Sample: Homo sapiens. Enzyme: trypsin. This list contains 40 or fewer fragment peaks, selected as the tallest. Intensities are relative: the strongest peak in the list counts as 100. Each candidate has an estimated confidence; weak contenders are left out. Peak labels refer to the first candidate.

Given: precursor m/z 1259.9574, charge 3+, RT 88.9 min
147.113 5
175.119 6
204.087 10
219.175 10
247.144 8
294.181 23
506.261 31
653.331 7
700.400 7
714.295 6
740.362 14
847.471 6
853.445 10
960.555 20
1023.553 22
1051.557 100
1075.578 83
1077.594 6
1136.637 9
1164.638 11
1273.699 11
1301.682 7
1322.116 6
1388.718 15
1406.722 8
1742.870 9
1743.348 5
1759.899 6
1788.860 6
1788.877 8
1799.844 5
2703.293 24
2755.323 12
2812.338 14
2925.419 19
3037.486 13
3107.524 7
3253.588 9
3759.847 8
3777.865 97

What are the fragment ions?
3777.865 -> prec; 1075.578 -> b9; 506.261 -> y4; 2703.293 -> y24; 294.181 -> y2; 1023.553 -> y9; 960.555 -> b8; 2925.419 -> b26; 1388.718 -> y12; 2812.338 -> b25; 740.362 -> y6; 2755.323 -> b24; 1273.699 -> y11; 853.445 -> y7; 1136.637 -> y10; 3107.524 -> b28-H2O; 700.400 -> b6; 653.331 -> y5; 1301.682 -> b11; 847.471 -> b7; 1788.860 -> b16; 1759.899 -> y15; 147.113 -> y1

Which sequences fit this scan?
RETVLTFIDPEGSEVDMVEEIDHIGIISFPDFK (99%)

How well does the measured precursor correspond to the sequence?
The calculated m/z is 1259.9571, so the error is +0.2 ppm.

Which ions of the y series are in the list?
y1, y2, y4, y5, y6, y7, y9, y10, y11, y12, y15 and y24.